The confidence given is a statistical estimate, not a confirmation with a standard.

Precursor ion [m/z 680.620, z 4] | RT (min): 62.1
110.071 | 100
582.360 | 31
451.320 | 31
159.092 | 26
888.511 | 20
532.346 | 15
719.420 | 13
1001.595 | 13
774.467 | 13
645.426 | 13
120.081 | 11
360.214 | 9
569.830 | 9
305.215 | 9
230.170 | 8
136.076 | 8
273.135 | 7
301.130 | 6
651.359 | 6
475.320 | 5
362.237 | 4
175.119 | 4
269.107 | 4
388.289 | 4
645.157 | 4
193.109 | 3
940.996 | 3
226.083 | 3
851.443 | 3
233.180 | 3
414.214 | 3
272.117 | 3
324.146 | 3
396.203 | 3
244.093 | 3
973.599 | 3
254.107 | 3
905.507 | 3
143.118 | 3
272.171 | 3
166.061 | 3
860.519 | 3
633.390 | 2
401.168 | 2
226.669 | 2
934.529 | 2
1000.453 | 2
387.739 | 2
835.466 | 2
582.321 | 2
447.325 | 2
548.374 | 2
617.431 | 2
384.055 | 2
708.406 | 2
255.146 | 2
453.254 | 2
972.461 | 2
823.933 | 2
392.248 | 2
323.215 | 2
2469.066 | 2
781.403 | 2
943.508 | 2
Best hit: [TMTpro]-GIGIENIHYLN[Deamidated]DGLWHMK[TMTpro]
How sure: low, 55%
Runners-up: [TMTpro]-GIGIENIHYLNDGLWHMK[TMTpro] picked at isotope +1, very low, 35%
Either deamidation, or the instrument picked a heavier isotope.
Ion assignments under the best match: 110.071 -> imm H | 136.076 -> imm Y | 159.092 -> imm W | 226.083 -> EN-H2O internal | 244.093 -> EN internal | 269.107 -> HM internal | 273.135 -> HY-CO internal | 301.130 -> HY internal | 305.215 -> cleaved tag | 324.146 -> WH internal | 360.214 -> y3(2+) | 362.237 -> b1 | 401.168 -> LN[Deamidated]DG internal | 414.214 -> IHY internal | 447.325 -> a2 | 451.320 -> y1 | 453.254 -> y4(2+) | 475.320 -> b2 | 532.346 -> b3 | 569.830 -> b8(2+) | 582.360 -> y2 | 617.431 -> a4 | 645.426 -> b4 | 651.359 -> b9(2+) | 719.420 -> y3 | 774.467 -> b5 | 851.443 -> b13(2+) | 860.519 -> a6 | 888.511 -> b6 | 905.507 -> y4 | 973.599 -> a7 | 1001.595 -> b7

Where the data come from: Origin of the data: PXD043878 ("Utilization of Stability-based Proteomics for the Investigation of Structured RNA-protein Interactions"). Derived from Homo sapiens. Sample conditions: strain: LNCaP; material: nuclear lysate. The digestion used trypsin. Peptides were fragmented with HCD and the spectra were recorded on Orbitrap Exploris 480.